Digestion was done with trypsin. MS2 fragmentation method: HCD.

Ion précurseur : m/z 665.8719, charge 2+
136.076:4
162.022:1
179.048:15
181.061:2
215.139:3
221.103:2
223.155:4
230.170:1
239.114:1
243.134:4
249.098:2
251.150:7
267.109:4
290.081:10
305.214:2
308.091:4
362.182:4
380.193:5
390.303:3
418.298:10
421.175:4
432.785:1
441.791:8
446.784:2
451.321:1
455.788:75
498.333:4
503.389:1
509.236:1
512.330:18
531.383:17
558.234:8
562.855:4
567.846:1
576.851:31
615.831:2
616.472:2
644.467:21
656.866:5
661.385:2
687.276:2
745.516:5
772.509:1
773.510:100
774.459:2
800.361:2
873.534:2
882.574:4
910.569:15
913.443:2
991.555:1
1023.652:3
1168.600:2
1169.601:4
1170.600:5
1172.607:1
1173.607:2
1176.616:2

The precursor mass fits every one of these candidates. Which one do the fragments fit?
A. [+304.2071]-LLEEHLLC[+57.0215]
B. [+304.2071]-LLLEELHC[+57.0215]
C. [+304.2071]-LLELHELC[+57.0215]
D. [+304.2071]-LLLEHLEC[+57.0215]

D
Compare the matched b and y ions: 6 for A, 10 for B, 11 for C and 16 for D.

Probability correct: 0.99
Explained peaks: 179.05 = y1+, 215.14 = int(LE-CO), 223.16 = int(HL-CO), 239.11 = int(EH-CO), 243.13 = int(LE), 249.10 = int(EH-H2O), 251.15 = int(HL), 267.11 = int(EH), 290.08 = y2-H2O+, 305.21 = tag ion, 308.09 = y2+, 362.18 = int(LEH-H2O), 380.19 = int(LEH), 390.30 = a1+, 418.30 = b1+, 421.18 = y3+, 446.78 = b5-H2O++, 455.79 = b5++, 503.39 = a2+, 509.24 = int(EHLE), 512.33 = b6++, 531.38 = b2+, 558.23 = y4+, 567.85 = b7-H2O++, 576.85 = b7++, 616.47 = a3+, 644.47 = b3+, 656.87 = prec-H2O++, 687.28 = y5+, 745.52 = a4+, 773.51 = b4+, 800.36 = y6+, 882.57 = a5+, 910.57 = b5+, 913.44 = y7+, 1023.65 = b6+